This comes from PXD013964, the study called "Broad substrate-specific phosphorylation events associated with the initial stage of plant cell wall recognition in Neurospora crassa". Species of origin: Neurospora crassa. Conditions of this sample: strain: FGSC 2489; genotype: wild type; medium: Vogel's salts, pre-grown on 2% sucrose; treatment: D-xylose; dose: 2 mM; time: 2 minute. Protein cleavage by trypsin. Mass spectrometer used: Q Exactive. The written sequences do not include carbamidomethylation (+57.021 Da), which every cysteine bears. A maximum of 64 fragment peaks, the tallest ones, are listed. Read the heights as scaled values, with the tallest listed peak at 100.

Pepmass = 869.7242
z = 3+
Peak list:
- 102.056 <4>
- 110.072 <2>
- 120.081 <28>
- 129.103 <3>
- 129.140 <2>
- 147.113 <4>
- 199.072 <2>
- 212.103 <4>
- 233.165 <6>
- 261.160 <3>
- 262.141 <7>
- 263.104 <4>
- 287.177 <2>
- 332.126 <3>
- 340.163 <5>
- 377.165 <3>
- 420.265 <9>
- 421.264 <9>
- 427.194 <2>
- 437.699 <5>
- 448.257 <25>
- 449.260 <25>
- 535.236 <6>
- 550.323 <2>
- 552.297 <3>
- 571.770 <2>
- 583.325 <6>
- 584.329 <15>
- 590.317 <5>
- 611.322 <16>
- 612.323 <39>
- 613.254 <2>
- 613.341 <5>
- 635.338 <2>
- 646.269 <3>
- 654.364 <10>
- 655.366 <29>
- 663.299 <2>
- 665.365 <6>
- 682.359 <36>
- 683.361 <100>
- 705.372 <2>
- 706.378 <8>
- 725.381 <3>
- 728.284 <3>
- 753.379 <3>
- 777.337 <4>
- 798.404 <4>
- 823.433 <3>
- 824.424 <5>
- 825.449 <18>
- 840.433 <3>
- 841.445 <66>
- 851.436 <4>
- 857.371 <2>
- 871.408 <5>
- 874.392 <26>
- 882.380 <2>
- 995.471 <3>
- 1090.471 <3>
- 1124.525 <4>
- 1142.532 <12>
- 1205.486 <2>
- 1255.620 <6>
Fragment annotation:
m/z 102.06: Imm-E
m/z 110.07: Imm-H
m/z 120.08: Imm-F
m/z 129.10: y1-H2O
m/z 147.11: y1
m/z 233.17: a2
m/z 261.16: b2
m/z 262.14: y2
m/z 340.16: int PNQ
m/z 377.17: y3
m/z 427.19: int PNQS
m/z 437.70: y8^2
m/z 535.24: y5
m/z 552.30: b5
m/z 571.77: b10^2
m/z 613.25: int PNQSAD
m/z 646.27: y6-NH3
m/z 663.30: y6
m/z 777.34: y7
m/z 857.37: y8-NH3
m/z 874.39: y8
m/z 995.47: b9-H2O
m/z 1090.47: y10
m/z 1124.53: b10-H2O
m/z 1142.53: b10
m/z 1205.49: y11
m/z 1255.62: b11
Suggested sequence: IFGPHLCSTEIFDSEPNQSADDK (99%)
Formula: C112H167N29O41S
Error: -3.3 ppm
Intensity explained: 24%
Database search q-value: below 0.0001
Protein match: 26S proteasome non-ATPase regulatory subunit 12 (rpn-5, Q7SH78)
Protein positions: 345-367
Taxon: Neurospora crassa
Precursor neutral mass: 2606.151 Da